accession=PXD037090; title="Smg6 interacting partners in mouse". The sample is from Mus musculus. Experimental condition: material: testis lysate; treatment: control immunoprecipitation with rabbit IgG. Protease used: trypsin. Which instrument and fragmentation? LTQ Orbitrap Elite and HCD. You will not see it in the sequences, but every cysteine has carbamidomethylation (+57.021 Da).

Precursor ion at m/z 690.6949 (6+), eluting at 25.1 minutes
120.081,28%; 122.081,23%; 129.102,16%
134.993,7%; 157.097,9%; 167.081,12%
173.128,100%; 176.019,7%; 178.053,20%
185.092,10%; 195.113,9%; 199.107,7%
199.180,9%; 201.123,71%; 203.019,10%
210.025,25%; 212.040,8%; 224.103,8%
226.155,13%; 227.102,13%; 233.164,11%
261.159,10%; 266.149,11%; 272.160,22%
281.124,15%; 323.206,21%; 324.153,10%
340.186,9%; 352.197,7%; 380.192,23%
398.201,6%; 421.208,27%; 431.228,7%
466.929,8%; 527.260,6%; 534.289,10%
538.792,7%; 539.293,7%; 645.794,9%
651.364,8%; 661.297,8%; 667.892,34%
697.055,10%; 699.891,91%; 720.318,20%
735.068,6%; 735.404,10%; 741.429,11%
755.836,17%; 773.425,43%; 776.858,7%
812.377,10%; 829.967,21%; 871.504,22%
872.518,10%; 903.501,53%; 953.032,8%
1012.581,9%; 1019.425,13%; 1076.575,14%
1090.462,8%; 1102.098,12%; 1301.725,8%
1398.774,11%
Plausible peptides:
1. TVAPSTCSKPTCPPPELLGGPSVFIFPPKPKDTLM[Oxidation]ISR | 0.90
PTMs: oxidation on M35; Molecular formula: C186H300N46O54S3; Error: -1.2 ppm; Bonds covered: 12 of 37; Order not fixed by the main ion series: T1-V2, P4-C12, P13-L18, P21-S22, P28-K29, P30-R38
Peak labels: 120.081 (F immonium), 157.097 (int. PS-CO), 167.081 (int. PS-H2O), 173.128 (a2), 185.092 (int. PS), 195.113 (int. PP), 199.107 (int. PT), 201.123 (b2), 226.155 (int. KP), 227.102 (int. PE), 233.164 (int. FI-CO), 261.159 (int. FI), 272.160 (b3), 323.206 (int. PPK), 324.153 (int. PPE), 340.186 (int. PEL), 421.208 (int. PPPE), 431.228 (int. PSVF), 466.929 (y12(3+)), 534.289 (int. PPPEL), 538.792 (y9(2+)), 539.293 (y9(2+) 13C), 645.794 (b12(2+)), 651.364 (y11(2+)), 661.297 (int. PSTCSK), 667.892 (y12-CH4SO(2+)), 697.055 (y18(3+)), 699.891 (y12(2+)), 735.068 (y20(3+)), 735.404 (y20(3+) 13C), 741.429 (y13-CH4SO(2+)), 773.425 (y13(2+)), 829.967 (y14(2+)), 871.504 (y15-CH4SO(2+)), 903.501 (y15(2+)), 953.032 (y16(2+)), 1012.581 (y9-CH4SO), 1076.575 (y9), 1102.098 (y20(2+)), 1301.725 (y11), 1398.774 (y12)